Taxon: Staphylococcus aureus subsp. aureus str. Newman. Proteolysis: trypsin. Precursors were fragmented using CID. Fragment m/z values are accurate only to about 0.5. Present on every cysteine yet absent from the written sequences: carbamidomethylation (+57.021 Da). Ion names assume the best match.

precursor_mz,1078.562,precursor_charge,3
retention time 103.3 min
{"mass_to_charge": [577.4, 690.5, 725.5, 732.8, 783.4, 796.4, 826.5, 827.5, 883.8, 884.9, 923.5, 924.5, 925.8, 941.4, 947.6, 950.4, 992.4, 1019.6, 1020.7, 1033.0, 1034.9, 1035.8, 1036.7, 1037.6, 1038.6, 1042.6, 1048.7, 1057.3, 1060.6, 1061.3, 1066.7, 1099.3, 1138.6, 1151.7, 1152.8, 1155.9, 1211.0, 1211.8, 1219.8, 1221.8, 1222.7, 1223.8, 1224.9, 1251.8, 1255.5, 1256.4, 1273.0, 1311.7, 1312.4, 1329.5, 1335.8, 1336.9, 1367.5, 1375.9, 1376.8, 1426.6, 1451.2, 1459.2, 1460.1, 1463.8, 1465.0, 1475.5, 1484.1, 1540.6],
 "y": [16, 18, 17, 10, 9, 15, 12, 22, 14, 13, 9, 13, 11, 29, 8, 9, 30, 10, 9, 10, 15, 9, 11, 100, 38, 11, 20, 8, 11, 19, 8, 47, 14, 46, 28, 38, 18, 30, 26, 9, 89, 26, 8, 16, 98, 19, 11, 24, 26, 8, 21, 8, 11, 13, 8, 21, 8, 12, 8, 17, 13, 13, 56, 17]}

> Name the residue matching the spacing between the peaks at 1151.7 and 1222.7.
Gap of 71.0 observed, consistent with residue mass 71.0 for alanine (A).

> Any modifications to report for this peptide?
Yes; a heavy SILAC label on K2 and a heavy SILAC label on K30.

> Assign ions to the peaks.
577.4 is y5, 690.5 is y6 +L, 827.5 is y7 +H, 1151.7 is y10 +NPI, 1222.7 is y11 +A, 1335.8 is y12 +I, 1463.8 is y14 +GA, 992.4 is y19++, 1048.7 is y20++ +L, 1155.9 is y22++ +IT, 1219.8 is y23++ +Q, 1255.5 is y24++ +A, 1311.7 is y25++ +L, 1375.9 is y26++ +Q, 1426.6 is y27++ +T, 1484.1 is y28++ +D, 796.4 is b7, 924.5 is b8 +Q, 1251.8 is b11 +ITL, 1273.0 is b24++, 1329.5 is b25++ +L, 1540.6 is b29++, 725.5 is b6 or b13-H2O++, 826.5 is y16++ or b15-H2O++, 1019.6 is b9-H2O or y9-H2O, 1037.6 is y9 or b9, 1099.3 is y21++ or b21++, 1138.6 is b10 or b22-H2O++, 1152.8 is y10 isotope, 1223.8 is y11 isotope, 1336.9 is y12 isotope, 1465.0 is y14 isotope

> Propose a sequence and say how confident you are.
MK(+8)DTQLAQITLTDDSTGAIANPIHLSTAYK(+8)
Match probability: 99%

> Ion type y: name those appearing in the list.
y5, y6, y7, y10, y11, y12, y14, y19, y20, y22, y23, y24, y25, y26, y27 and y28.

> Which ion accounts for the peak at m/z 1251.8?
Ion b11 is the peak at m/z 1251.8: the first 11 residues (MKDTQLAQITL), charge 1+.